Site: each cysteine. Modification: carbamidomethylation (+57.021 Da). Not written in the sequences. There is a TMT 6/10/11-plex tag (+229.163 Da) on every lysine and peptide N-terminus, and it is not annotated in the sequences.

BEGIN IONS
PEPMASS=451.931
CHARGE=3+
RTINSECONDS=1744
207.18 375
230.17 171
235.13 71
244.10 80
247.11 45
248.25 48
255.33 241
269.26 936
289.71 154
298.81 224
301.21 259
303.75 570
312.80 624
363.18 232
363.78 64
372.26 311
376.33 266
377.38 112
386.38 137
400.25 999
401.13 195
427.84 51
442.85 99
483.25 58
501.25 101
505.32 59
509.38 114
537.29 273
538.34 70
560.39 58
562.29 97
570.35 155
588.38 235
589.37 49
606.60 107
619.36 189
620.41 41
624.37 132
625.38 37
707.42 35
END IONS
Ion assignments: y1 +K (376.33), y2 +E (505.32), y3 +G (562.29), y4 +G (619.36), b2 +GI (400.25), b3 +T (501.25), b4 +S (588.38), y4-H2O++ (301.21), b3-H2O (483.25), b4-H2O (570.35), a2 (372.26), b2 M+1 (401.13), b4 M+1 (589.37), y4 M+1 (620.41)
Proposed sequence: GITSFGGEK
Probability correct: 0.99
Elemental formula: C55[13C]8H102N12[15N]2O18
Calculated monoisotopic mass: 1352.7706 Da
Intensity explained: 37%
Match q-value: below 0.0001
Measured neutral mass: 1352.771 Da
Order not shown by the fragments: G1-I2

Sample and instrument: Organism(s): Mus musculus. Enzymatic digestion was performed using trypsin. Recorded on Orbitrap Eclipse. MS2 resolution: low (0.5 m/z tolerance).